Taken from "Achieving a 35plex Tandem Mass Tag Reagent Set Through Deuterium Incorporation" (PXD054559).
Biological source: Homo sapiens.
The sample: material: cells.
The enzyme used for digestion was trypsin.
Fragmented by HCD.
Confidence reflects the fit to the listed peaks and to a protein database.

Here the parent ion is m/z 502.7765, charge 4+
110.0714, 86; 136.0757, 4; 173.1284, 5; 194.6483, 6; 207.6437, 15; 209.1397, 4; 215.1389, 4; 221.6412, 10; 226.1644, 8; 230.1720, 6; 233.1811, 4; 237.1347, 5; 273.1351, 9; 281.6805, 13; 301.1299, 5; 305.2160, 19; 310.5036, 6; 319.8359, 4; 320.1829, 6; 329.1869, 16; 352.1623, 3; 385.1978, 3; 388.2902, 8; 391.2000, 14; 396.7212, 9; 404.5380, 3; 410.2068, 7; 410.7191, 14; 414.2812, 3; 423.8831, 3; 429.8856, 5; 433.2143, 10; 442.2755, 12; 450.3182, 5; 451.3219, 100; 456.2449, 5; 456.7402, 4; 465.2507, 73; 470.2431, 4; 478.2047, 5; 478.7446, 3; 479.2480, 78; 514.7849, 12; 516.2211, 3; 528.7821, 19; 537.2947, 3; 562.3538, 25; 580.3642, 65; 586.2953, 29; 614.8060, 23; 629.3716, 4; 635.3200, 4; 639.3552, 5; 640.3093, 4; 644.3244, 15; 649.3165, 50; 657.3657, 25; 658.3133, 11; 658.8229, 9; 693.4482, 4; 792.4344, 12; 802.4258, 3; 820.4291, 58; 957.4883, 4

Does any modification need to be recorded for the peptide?
Yes, this peptide has a TMTpro tag on the N-terminus and a TMTpro tag on K12.

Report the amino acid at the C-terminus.
Lysine, symbol K.

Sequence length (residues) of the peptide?
Peptide length = 12 residues.

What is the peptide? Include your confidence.
[TMTpro]-HSQYHVDGSLEK[TMTpro]
Match confidence: 99%

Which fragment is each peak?
451.32 is y1, 110.07 is immonium H, 479.25 is b5++, 580.36 is y2, 820.43 is b4, 649.32 is b9-H2O++, 586.30 is b7++, 657.37 is b3, 562.35 is y2-H2O, 614.81 is b8++, 528.78 is b6++, 305.22 is cleaved tag, 329.19 is b3++, 410.72 is b4++, 391.20 is b7+++, 281.68 is y2-H2O++, 442.28 is b1, 792.43 is a4, 221.64 is b1++, 273.14 is internal YH-CO, 226.16 is y1++, 410.21 is b8+++, 320.18 is b3-H2O++, 301.13 is internal YH, 237.13 is internal HV, 639.36 is b3-H2O, 470.24 is b5-H2O++, 693.45 is y3, 957.49 is b5, 629.37 is a3, 136.08 is immonium Y, 209.14 is internal HV-CO, 319.84 is b5+++, 414.28 is a1, 802.43 is b4-H2O, 516.22 is internal SQYH, 352.16 is internal HVD

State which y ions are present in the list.
y1, y2 and y3.

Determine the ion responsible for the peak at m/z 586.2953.
It is b7++ at m/z 586.2953: the first 7 residues (HSQYHVD), charge 2+.

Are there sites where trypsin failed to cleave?
No missed cleavages.